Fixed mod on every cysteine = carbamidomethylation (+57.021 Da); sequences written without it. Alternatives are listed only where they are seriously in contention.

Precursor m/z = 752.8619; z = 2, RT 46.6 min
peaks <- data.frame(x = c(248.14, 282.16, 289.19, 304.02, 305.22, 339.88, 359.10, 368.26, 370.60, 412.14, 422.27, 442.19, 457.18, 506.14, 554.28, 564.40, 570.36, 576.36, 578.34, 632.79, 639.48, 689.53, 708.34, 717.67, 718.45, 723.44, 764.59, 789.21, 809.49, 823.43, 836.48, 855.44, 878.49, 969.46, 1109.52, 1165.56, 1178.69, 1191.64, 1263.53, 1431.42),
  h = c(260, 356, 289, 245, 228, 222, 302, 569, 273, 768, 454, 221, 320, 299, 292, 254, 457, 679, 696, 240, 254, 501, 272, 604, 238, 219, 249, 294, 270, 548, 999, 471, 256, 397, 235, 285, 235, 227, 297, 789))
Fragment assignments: y4 (422.27); y9 (823.43); y9(2+) (412.14); y12 +ASQ (1109.52); y14 +PG (1263.53); y16(2+) +AV (717.67); b7 (554.28); y16-18(2+) (708.34); b10-18 (836.48); a5 (368.26)
Top candidate: AAVPGASQTAGGN(+0.98)GSMK
How sure: speculative, 25%
Measured neutral mass: 1503.709 Da

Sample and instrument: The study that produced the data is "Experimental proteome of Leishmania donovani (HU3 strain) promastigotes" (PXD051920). The sample was obtained from Leishmania donovani. Sample details: strain: HU3; material: promastigote cells; time: mid-logarithmic growth phase; medium: RPMI with 10% fetal bovine serum and hemin. The proteins were cleaved with trypsin. Note that the instrument was LTQ Orbitrap Velos. Fragment tolerance: 0.5 m/z.